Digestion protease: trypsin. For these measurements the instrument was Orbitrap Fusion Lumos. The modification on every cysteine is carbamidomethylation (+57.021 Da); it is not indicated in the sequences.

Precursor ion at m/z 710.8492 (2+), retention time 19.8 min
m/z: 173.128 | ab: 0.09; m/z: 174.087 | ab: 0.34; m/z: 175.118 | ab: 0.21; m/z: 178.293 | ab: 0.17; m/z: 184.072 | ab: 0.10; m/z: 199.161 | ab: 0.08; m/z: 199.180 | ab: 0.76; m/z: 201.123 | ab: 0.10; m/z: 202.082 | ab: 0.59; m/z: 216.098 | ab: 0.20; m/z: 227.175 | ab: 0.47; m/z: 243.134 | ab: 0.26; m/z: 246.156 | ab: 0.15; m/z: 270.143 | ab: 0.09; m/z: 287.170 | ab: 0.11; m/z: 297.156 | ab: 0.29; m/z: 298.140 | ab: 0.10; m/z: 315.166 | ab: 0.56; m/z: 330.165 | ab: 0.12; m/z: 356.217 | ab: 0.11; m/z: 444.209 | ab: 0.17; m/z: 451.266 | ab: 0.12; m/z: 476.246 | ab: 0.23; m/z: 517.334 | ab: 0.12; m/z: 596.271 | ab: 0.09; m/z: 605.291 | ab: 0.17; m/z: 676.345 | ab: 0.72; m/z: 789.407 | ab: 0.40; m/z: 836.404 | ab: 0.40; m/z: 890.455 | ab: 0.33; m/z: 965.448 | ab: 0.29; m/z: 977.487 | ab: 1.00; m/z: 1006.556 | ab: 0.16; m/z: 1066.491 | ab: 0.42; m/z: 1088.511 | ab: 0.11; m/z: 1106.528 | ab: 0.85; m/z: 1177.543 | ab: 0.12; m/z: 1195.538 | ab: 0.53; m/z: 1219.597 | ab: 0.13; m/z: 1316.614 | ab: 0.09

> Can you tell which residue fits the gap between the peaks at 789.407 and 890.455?
The gap is 101.048, which matches threonine (T), residue mass 101.048.

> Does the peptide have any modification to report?
No.

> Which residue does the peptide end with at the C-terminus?
Arginine, written R.

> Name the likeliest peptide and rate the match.
* NSLESTLAETEAR: confident, 99%

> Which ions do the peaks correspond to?
173.128 SL-CO internal | 174.087 a2 | 175.118 y1 | 184.072 b2-H2O | 201.123 SL internal | 202.082 b2 | 243.134 LE internal | 246.156 y2 | 287.170 a3 | 297.156 b3-H2O | 298.140 b3-NH3 | 315.166 b3 | 330.165 SLE internal | 444.209 b4 | 476.246 y4 | 605.291 y5 | 789.407 y7 | 890.455 y8 | 977.487 y9 | 1088.511 y10-H2O | 1106.528 y10

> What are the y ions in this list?
y1, y2, y4, y5, y7, y8, y9 and y10.

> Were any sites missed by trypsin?
Count: 0.

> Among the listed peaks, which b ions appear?
b2, b3 and b4.

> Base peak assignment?
m/z 977.487 = y9; the last 9 residues (STLAETEAR), charge 1+.